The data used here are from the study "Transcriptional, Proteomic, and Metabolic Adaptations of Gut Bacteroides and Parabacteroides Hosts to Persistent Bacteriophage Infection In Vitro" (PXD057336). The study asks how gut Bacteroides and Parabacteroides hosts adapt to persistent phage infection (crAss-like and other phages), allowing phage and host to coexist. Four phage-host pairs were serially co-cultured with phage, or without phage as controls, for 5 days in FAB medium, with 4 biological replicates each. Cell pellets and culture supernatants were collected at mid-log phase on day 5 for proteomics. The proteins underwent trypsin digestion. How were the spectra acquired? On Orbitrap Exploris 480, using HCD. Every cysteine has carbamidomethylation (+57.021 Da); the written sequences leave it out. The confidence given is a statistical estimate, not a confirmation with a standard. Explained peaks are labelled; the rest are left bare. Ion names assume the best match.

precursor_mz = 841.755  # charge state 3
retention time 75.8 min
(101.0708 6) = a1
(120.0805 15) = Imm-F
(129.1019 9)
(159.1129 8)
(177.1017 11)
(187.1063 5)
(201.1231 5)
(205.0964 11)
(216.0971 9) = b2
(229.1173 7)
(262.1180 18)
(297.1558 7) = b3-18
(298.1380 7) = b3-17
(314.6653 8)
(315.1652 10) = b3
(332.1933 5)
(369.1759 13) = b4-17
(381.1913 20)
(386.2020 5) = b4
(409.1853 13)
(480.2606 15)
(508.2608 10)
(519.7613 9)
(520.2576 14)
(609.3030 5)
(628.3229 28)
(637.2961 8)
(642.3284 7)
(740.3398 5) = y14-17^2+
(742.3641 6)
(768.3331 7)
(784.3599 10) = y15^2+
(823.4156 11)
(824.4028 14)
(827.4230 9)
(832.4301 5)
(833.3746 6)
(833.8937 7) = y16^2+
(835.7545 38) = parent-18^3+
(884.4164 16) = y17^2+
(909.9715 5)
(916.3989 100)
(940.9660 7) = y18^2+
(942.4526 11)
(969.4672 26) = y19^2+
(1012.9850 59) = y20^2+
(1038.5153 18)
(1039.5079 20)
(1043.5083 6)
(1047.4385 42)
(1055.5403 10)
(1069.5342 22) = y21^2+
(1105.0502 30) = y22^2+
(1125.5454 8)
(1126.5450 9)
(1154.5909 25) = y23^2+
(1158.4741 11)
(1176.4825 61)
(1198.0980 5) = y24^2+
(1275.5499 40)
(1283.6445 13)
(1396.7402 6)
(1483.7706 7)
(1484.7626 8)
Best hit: QSVALSGLTVAESFRDQGAETGGSR 0.90
Formula: C104H171N33O40
Calculated monoisotopic mass: 2522.2361 Da
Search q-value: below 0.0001
From protein: ATP synthase subunit beta (atpD, A0A414L9H7)
Residues: 252-276
Order not fixed by the main ion series: A11-R25
Probably co-isolated: LAEEREVDLVEISPNAQPPVCR (3+), giving 628.3229: y5, 827.4230: b7, 942.4526: b8, 1038.5153: y9, 1055.5403: b9, 1125.5454: y10, 1283.6445: b11, 1396.7402: b12, 1483.7706: b13